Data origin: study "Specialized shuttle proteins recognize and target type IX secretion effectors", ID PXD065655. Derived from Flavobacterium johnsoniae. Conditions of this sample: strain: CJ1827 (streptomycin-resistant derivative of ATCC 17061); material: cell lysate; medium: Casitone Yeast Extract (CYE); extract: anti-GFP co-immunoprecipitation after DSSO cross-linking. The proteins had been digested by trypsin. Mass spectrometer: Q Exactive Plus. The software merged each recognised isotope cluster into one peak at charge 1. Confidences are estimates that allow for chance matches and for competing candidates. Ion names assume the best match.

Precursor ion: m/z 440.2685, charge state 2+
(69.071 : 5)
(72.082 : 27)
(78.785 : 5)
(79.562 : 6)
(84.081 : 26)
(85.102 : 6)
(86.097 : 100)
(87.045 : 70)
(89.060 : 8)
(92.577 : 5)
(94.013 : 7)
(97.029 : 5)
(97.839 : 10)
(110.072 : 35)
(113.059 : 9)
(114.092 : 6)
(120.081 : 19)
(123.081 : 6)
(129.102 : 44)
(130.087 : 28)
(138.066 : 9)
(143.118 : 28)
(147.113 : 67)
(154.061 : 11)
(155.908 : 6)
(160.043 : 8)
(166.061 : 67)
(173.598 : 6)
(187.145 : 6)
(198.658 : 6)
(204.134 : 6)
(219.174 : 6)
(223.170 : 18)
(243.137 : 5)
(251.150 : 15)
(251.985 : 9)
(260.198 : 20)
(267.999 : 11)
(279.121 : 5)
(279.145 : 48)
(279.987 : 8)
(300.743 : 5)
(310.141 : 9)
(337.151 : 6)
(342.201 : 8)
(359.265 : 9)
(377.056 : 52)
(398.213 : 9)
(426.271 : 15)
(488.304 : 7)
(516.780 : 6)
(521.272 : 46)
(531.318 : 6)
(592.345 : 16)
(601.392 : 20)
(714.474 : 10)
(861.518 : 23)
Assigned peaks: 147.113 -> y1, 260.198 -> y2, 359.265 -> y3, 488.304 -> y4, 601.392 -> y5, 714.474 -> y6, 166.061 -> b1, 279.145 -> b2, 521.272 -> b4, 129.102 -> y1-H2O, 130.087 -> y1-NH3, 138.066 -> a1, 251.150 -> a2, 342.201 -> int(IEV), 72.082 -> Imm-V, 84.081 -> Imm-K-NH3, 86.097 -> Imm-L/I, 110.072 -> Imm-H
Best match: (fo)-HLIEVLK, 0.45 / (fo)-HLLEVLK, 0.45